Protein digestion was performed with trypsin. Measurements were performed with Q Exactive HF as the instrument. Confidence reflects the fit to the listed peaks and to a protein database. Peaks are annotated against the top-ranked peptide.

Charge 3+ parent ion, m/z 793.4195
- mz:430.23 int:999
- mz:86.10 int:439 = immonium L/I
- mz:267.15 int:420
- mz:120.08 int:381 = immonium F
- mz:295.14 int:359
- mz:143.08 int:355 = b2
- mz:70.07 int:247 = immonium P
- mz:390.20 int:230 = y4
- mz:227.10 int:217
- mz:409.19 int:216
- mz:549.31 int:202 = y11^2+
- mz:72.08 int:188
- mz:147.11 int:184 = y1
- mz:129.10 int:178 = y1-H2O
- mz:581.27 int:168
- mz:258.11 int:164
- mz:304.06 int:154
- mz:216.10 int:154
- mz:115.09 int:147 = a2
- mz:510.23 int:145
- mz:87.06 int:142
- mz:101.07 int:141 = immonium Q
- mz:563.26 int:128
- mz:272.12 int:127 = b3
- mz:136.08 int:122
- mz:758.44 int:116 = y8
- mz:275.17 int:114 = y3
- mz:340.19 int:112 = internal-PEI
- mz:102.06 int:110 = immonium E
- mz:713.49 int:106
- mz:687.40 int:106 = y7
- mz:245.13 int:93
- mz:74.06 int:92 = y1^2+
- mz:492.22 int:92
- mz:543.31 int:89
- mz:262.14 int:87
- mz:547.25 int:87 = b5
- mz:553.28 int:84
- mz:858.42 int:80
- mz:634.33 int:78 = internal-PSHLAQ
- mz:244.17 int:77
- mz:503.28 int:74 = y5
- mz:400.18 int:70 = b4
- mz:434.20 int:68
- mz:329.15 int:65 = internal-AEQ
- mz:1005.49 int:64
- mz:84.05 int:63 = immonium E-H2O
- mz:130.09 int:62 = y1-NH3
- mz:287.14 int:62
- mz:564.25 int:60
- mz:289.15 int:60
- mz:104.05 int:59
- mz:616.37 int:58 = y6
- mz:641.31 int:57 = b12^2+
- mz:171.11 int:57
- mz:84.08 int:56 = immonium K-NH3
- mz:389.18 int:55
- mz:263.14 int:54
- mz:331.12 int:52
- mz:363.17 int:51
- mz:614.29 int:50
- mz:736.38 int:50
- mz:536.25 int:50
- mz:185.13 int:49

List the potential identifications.
AAEQFTPSHLAQPEIAALIDGAK [secure, 99%]

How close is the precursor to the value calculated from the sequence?
Against the calculated m/z of 793.4165, the error is +3.7 ppm.

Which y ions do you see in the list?
y1, y3, y4, y5, y6, y7, y8 and y11.